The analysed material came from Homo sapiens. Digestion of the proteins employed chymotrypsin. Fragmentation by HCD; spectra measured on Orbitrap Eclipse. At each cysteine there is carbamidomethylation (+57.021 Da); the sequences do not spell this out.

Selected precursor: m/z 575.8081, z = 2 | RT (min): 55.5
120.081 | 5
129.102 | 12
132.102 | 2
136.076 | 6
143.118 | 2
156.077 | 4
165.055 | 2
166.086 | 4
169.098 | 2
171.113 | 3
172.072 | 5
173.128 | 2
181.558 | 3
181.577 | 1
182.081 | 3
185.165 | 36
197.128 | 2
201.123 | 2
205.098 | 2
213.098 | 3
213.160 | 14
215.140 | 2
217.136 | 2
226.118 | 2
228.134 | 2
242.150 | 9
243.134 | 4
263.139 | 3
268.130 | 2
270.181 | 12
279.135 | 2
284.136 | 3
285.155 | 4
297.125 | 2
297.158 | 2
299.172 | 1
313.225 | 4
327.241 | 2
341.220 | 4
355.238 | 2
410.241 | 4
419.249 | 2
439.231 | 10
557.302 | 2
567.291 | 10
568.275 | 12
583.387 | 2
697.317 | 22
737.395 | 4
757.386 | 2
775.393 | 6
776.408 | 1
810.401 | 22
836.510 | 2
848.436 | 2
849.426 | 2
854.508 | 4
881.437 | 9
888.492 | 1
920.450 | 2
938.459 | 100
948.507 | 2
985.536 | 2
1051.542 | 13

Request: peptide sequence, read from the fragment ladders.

The precursor at m/z 575.8081, charge 2+, has a neutral mass of 1149.602 Da.

y series, read from the C-terminus, starting from water plus a proton (19.018):
y1 182.081: +163.063 = Y
y3 439.231: +257.150 = possibly E + K, or R + T (order not shown)
y4 568.275: +129.044 = E
y5 697.317: +129.042 = E
y6 810.401: +113.084 = L/I
y7 881.437: +71.036 = A
y8 938.459: +57.022 = G
y9 1051.542: +113.083 = L/I
Step from the last y ion to MH+: 99.07 = V

b ions, from the N-terminus, starting at a proton (1.007):
b2 213.160: +212.153 = possibly L/I + V (order not shown)
b3 270.181: +57.021 = G
b4 341.220: +71.039 = A

Partial sequence: VLGALEE[gap 257.150]Y. Any L could be I.

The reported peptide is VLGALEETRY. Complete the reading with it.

Gap 257.150 -> TR (257.149)
Peptide mass: 1149.603 Da (calculated).

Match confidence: confident, 99%
Assigned peaks:
182.081: y1
439.231: y3
568.275: y4
697.317: y5
810.401: y6
881.437: y7
938.459: y8
1051.542: y9
213.160: b2
270.181: b3
341.220: b4
920.450: y8-H2O
185.165: a2
313.225: a4
567.291: precursor-NH3++
143.118: int(LG-CO)
171.113: int(LG)
215.140: int(LE-CO)
242.150: int(LGA)
243.134: int(LE)
136.076: immonium Y